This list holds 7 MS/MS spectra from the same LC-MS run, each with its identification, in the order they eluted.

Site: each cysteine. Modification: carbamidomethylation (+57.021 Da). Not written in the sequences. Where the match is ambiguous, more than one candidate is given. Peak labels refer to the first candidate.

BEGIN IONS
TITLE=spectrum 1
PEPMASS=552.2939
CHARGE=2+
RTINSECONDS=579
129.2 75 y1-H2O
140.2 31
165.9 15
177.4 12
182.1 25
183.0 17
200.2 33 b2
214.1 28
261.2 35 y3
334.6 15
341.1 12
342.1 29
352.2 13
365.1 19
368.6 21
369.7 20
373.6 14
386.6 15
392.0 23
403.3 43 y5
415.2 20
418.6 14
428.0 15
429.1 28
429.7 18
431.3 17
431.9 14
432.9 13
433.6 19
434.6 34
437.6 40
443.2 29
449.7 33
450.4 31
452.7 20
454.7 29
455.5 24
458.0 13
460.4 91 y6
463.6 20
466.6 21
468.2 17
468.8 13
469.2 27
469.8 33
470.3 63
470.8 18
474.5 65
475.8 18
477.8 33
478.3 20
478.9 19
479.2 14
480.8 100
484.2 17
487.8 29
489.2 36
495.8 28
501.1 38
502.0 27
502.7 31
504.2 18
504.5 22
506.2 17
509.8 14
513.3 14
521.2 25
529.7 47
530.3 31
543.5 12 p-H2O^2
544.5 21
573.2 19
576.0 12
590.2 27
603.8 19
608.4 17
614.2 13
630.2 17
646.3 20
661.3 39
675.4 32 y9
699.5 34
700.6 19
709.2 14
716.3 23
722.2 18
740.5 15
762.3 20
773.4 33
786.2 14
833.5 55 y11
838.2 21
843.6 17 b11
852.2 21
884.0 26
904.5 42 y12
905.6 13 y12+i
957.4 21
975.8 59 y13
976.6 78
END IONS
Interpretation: KAAASSGAGAAGGK 99%
Modified residues: none | Mass error: +0.1 ppm | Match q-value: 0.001

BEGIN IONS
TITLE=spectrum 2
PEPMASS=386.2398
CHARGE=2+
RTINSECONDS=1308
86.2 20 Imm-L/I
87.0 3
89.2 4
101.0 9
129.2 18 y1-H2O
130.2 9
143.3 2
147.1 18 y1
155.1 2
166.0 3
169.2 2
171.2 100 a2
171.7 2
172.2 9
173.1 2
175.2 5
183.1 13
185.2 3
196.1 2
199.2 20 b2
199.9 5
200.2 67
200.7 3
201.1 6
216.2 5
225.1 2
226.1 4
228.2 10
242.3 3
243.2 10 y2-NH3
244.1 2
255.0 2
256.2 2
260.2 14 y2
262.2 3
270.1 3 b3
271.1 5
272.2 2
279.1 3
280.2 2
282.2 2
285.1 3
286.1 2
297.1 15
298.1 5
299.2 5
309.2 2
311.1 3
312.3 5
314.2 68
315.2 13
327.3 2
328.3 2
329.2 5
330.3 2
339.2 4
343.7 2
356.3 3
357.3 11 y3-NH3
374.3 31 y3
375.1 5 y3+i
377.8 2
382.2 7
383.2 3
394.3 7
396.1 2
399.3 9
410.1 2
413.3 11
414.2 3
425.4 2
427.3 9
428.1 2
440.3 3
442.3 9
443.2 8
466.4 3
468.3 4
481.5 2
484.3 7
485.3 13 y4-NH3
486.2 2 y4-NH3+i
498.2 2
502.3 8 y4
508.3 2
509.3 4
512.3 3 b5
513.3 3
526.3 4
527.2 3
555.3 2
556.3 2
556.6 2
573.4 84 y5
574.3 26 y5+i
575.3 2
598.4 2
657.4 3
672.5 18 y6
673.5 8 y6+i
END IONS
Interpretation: VVAQNIK 95%
Modified residues: none | Mass error: +0.0 ppm | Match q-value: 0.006

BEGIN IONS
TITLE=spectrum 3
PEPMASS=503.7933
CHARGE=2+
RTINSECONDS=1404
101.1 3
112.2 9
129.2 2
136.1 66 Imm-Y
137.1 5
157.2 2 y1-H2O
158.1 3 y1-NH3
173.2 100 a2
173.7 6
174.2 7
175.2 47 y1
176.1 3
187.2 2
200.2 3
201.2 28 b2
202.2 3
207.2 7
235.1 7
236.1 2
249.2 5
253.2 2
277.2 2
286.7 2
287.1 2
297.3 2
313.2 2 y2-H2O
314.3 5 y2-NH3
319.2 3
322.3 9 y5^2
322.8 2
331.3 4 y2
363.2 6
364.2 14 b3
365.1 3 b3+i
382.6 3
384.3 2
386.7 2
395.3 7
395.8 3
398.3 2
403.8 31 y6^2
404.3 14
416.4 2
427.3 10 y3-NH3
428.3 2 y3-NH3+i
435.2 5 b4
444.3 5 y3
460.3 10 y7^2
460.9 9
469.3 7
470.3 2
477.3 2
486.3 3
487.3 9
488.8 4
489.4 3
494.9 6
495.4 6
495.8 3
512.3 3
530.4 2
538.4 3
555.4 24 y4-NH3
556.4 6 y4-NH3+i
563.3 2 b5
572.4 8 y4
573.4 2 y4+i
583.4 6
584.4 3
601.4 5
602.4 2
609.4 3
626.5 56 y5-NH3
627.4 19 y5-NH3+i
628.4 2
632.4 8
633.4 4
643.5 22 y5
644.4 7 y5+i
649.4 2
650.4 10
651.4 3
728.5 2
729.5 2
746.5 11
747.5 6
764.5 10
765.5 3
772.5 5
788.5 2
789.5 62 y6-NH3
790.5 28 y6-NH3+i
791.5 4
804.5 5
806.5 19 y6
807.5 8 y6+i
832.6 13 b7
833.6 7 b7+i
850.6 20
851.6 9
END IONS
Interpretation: SLYAQIRR 95%
Modified residues: none | Mass error: +0.1 ppm | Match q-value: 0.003

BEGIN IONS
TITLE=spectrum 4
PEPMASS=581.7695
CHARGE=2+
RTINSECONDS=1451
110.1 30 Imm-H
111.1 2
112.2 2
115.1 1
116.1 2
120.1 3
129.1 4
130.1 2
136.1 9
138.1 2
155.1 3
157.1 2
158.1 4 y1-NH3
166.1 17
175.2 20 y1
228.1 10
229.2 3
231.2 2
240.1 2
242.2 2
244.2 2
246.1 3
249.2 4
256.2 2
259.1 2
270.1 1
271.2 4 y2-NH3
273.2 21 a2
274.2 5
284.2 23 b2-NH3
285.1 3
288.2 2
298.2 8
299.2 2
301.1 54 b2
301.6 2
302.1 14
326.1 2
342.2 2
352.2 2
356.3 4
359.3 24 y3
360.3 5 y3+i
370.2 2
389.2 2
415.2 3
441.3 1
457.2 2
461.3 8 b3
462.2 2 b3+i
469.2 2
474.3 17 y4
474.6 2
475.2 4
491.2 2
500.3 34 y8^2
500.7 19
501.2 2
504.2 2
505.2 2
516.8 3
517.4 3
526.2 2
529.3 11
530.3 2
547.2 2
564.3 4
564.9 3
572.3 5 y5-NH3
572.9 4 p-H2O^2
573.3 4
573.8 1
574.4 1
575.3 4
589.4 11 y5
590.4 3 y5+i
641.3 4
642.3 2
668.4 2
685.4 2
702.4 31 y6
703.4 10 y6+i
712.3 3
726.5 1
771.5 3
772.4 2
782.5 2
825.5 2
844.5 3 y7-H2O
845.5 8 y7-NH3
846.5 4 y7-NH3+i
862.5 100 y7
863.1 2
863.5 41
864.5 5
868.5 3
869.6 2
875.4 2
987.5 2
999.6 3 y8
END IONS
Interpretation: YHCLDDALR 99%
Modified residues: only the fixed ones | Mass error: +0.6 ppm | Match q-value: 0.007

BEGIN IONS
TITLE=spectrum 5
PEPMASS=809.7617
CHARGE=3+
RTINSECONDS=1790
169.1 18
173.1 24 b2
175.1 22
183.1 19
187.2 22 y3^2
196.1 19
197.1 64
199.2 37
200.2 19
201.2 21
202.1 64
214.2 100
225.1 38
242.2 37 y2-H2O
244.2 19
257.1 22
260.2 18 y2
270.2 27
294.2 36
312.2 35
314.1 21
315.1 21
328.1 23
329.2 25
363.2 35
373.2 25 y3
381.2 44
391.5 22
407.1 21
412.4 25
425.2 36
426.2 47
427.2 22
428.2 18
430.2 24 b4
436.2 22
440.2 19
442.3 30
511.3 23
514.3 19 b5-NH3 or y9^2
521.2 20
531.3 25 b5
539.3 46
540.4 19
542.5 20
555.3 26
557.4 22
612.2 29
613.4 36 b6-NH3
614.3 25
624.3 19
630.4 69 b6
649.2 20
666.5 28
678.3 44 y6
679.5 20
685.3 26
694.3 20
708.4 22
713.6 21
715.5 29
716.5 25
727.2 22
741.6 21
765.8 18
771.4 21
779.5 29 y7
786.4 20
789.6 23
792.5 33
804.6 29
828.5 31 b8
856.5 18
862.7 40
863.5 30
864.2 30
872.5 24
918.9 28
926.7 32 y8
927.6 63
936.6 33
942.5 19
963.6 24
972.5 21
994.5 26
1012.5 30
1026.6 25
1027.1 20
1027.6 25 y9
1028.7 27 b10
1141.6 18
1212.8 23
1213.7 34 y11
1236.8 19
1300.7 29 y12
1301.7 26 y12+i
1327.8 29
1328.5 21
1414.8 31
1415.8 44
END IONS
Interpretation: ATKETVPTLSVSGETFTGTM(+15.99)ILK 99%
Modified residues: oxidation on M20 | Mass error: +0.8 ppm | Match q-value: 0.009

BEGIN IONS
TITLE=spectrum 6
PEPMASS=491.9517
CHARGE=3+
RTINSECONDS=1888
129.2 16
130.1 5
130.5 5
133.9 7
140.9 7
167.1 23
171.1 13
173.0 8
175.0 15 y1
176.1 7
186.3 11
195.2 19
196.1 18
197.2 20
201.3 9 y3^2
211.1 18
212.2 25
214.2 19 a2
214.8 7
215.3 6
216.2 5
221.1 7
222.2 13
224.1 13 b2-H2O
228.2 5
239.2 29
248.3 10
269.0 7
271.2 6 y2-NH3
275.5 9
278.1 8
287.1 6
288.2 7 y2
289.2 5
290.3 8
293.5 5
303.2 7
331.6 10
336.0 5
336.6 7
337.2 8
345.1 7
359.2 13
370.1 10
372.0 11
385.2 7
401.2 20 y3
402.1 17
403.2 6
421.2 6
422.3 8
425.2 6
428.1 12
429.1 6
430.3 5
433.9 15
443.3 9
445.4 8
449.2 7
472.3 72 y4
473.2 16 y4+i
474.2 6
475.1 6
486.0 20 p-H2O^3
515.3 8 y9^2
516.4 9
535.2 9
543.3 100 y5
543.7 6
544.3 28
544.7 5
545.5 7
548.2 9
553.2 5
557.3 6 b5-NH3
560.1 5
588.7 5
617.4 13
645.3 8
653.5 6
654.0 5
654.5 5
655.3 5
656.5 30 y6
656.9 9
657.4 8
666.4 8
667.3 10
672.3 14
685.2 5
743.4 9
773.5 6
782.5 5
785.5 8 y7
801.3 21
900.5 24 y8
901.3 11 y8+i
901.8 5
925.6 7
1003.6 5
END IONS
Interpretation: QLFGKDELAAILR 99%
Modified residues: none | Mass error: -1.2 ppm | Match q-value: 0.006

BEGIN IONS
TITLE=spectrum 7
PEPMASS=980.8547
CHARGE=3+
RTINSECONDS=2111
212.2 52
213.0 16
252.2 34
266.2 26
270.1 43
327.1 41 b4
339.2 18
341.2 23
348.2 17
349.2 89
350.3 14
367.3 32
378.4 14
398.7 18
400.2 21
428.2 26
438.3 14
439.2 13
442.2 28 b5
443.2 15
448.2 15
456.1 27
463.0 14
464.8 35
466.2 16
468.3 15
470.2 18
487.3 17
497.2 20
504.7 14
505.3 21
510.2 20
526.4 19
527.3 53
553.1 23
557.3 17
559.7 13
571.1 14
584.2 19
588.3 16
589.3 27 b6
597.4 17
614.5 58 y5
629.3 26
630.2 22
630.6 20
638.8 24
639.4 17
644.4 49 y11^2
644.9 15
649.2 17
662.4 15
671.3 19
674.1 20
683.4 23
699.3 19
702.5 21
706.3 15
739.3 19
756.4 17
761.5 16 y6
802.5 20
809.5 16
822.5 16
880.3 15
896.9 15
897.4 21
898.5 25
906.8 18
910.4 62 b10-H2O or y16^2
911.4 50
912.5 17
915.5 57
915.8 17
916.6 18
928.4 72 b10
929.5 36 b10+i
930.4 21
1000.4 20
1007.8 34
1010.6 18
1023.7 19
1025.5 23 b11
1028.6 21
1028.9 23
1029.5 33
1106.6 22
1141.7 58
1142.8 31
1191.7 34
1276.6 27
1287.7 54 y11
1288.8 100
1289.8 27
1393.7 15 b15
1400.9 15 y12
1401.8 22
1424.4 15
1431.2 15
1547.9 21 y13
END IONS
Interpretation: TAGPDFGPNAPPATVFLPNDEAFKLLLK 90%
Modified residues: none | Mass error: -0.3 ppm | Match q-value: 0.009

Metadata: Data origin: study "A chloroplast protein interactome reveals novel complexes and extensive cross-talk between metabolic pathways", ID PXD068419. Sampled organism(s): Chlamydomonas reinhardtii. Enzyme: trypsin. The mass spectrometer used for acquisition was Orbitrap Fusion Lumos. The fragment scans are low resolution (about ±0.5 m/z).